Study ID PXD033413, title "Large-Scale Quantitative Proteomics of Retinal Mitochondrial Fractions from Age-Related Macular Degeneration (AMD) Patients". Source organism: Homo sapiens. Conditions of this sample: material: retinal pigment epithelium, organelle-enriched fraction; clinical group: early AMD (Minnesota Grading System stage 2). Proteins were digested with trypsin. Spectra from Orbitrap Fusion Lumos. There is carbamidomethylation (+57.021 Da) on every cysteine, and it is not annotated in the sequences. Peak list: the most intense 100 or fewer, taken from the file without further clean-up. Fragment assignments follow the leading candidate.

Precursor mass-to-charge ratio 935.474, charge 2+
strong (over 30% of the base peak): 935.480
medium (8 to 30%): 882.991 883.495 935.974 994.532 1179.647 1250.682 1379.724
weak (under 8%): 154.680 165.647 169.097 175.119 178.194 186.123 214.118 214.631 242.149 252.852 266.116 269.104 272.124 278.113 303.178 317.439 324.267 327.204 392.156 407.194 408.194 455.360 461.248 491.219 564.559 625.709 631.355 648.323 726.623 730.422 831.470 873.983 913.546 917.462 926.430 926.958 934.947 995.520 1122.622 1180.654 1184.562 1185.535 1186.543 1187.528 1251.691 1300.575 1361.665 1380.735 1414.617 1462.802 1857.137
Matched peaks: 175.119 y1+ | 461.248 y4+ | 631.355 y6+ | 730.422 y7+ | 831.470 y8+ | 994.532 y9+ | 1122.622 y10+ | 1179.647 y11+ | 1250.682 y12+ | 1379.724 y13+ | 278.113 b2+ | 392.156 b3+ | 491.219 b4+ | 926.958 p-NH3++ | 935.480 p++ | 186.123 internal-GK | 214.118 internal-NV | 327.204 internal-VGLG | 935.974 p++ isotope | 1180.654 y11+ isotope | 1251.691 y12+ isotope | 1380.735 y13+ isotope
Assignment: YNNVEAGKYTVGLGQTR
Confidence: 99%
Chemical formula: C81H128N24O27 | Bonds covered: 12 of 16 | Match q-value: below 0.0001 | Protein: Hydroxymethylglutaryl-CoA synthase, mitochondrial (HMGCS2, P54868) | Organism: Homo sapiens | Precursor neutral mass: 1868.933 Da | Residues the ladder does not order: Y1-N2, G12-L13, G14-T16